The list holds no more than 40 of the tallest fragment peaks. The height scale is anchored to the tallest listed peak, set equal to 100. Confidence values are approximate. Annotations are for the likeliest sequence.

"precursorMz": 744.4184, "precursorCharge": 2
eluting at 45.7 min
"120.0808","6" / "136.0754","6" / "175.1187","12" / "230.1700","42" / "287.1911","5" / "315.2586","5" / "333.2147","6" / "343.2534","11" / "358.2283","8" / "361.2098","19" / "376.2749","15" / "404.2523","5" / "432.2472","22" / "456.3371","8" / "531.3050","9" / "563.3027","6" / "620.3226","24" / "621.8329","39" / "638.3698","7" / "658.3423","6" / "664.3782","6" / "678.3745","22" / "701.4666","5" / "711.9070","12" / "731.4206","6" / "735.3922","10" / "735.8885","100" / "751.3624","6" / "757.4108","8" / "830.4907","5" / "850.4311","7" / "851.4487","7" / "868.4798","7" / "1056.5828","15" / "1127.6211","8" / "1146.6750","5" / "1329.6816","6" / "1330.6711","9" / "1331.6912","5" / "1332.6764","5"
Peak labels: immonium F (120.0808), y1 (175.1187), intact tag (230.1700), a1 (333.2147), b1 (361.2098), a2 (404.2523), b2 (432.2472), b4 (658.3423), y7 (731.4206), b5 (757.4108), y8 (830.4907), y10 (1056.5828), y11 (1127.6211)
Likeliest peptide: [+229.1629]-MAPEVPGFLAAR
Probability correct: 0.90
Modifications: a TMT 6/10/11-plex tag on the N-terminus
Calculated mass: 1486.8169 Da
Precursor mass error: +3.6 ppm
Intensity explained: 31%
Protein match: Sigma-54-dependent Fis family transcriptional regulator (DQK91_12770, A0A6P1ZFT8)
Protein positions: 350-361
Order not fixed by the main ion series: P3-E4, P6-A11

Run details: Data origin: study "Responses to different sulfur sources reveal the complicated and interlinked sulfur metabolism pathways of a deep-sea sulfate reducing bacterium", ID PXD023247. The sample is from Oceanidesulfovibrio marinus. The sample: run type: fraction series; strain: CS1; material: cells. The protease used was trypsin. Fragment spectra were generated by HCD and measured on Q Exactive Plus.